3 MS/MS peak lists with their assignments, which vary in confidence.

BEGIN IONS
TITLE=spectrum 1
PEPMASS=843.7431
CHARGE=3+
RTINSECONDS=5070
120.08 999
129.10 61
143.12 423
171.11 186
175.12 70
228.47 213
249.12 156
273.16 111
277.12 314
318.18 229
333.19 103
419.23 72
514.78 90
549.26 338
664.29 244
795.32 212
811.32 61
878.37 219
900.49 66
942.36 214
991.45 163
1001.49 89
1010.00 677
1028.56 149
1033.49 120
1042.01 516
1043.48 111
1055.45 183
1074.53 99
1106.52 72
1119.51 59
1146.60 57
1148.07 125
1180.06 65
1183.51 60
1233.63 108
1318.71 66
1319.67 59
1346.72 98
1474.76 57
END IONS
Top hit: GIFEPFGRIESIQLM(+15.99)MDSETGR (50%); GIFEPFGRIESIQLMM(+15.99)DSETGR (45%)
Too few site-determining ions to place the modification firmly.
Taxon: Homo sapiens
Neutral mass: 2528.207 Da
Peak assignments, assuming the first: 120.08 is imm(F); 143.12 is a2; 171.11 is b2; 175.12 is y1; 249.12 is int(FE-CO); 277.12 is int(FE); 318.18 is b3; 333.19 is y3; 549.26 is y5; 664.29 is y6; 795.32 is y7; 878.37 is y8-CH4SO; 942.36 is y8; 991.45 is y9-CH4SO; 1010.00 is y18-CH4SO++; 1033.49 is y18-NH3++; 1042.01 is y18++; 1055.45 is y9; 1106.52 is y19++; 1119.51 is y10-CH4SO; 1146.60 is b10; 1180.06 is y20++; 1183.51 is y10; 1233.63 is b11; 1318.71 is a12; 1346.72 is b12; 1474.76 is b13

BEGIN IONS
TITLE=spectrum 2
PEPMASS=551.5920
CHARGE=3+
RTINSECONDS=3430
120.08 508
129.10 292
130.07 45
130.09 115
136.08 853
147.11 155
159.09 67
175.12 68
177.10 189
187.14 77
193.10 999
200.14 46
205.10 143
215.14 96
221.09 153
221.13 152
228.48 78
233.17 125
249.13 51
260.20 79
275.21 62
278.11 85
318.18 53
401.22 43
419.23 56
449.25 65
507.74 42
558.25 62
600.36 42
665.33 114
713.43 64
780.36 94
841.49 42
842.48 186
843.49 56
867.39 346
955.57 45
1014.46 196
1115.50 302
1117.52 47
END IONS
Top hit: GYGFITFSDSECAKK (99%)
Modified residues: none
Taxon: Homo sapiens
Neutral mass: 1651.754 Da
Peak assignments: 120.08 is imm(F); 129.10 is y1-H2O; 130.09 is y1-NH3; 136.08 is imm(Y); 147.11 is y1; 177.10 is int(GF-CO); 187.14 is int(IT-CO); 193.10 is a2; 200.14 is int(AK); 205.10 is int(GF); 215.14 is int(IT); 221.09 is b2; 221.13 is int(TF-CO); 249.13 is int(TF); 275.21 is y2; 278.11 is b3; 318.18 is int(GFI); 419.23 is int(GFIT); 449.25 is y4; 507.74 is y9++; 558.25 is y10++; 665.33 is y6; 780.36 is y7; 867.39 is y8; 1014.46 is y9; 1115.50 is y10

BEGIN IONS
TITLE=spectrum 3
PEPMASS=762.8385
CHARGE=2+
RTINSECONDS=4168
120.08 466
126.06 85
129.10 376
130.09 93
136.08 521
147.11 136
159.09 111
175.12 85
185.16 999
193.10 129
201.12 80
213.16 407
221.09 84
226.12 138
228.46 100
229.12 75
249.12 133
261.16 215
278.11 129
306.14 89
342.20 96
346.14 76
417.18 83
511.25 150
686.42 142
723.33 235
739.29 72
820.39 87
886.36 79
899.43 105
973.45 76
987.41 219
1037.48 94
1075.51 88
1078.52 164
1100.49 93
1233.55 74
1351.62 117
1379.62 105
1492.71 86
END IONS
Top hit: GYGFITFSDSECAK (99%)
Modified residues: none
Taxon: Homo sapiens
Neutral mass: 1523.662 Da
Peak assignments: 120.08 is imm(F); 129.10 is y1-H2O; 130.09 is y1-NH3; 136.08 is imm(Y); 147.11 is y1; 193.10 is a2; 201.12 is y2-NH3; 221.09 is b2; 278.11 is b3; 739.29 is y7; 886.36 is y8; 987.41 is y9; 1100.49 is y10
Another precursor seems to contribute: LVEFSAFLEQQRDPDSYNK [z=3] - 213.16 is b2; 261.16 is y2; 342.20 is b3; 511.25 is y4; 723.33 is y6; 1379.62 is y11

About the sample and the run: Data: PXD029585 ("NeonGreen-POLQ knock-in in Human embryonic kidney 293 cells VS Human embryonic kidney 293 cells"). Organism(s): Homo sapiens. Protein digestion was performed with trypsin. The fragmentation method was HCD, and the measurements were made on Orbitrap Exploris 480.